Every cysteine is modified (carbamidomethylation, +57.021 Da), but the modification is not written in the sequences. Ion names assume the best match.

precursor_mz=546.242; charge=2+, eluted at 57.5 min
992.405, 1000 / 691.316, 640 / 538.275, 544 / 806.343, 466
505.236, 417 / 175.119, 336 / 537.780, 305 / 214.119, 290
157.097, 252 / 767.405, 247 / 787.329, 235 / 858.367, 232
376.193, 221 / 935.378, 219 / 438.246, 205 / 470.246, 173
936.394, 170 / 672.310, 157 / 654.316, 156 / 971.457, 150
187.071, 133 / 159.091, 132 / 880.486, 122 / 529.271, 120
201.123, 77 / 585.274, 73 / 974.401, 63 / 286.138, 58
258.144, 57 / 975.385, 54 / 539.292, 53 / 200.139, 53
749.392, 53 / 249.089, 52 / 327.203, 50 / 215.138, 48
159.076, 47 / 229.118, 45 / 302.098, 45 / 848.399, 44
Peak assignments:
175.119	y1
376.193	y3
505.236	y4
691.316	y5
806.343	y6
935.378	y7
992.405	y8
157.097	b2
286.138	b3
974.401	y8-H2O
975.385	y8-NH3
258.144	a3
159.076	internal GE-CO
187.071	internal GE
302.098	internal GED
159.091	imm W
Peptide call: VGEDWENSR, near certain, 99%
Molecular formula: C45H66N14O18
Backbone bonds with an ion: 7 of 8
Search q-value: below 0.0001
Observed mass: 1090.469 Da

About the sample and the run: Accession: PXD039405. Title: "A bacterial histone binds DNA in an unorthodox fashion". The sample: organism: Bdellovibrio bacteriovorus; material: cells; extract: whole cell extract; method: Q Exactive, HCD, 120 min gradient. Digest: trypsin. The technique used to fragment the peptides was HCD.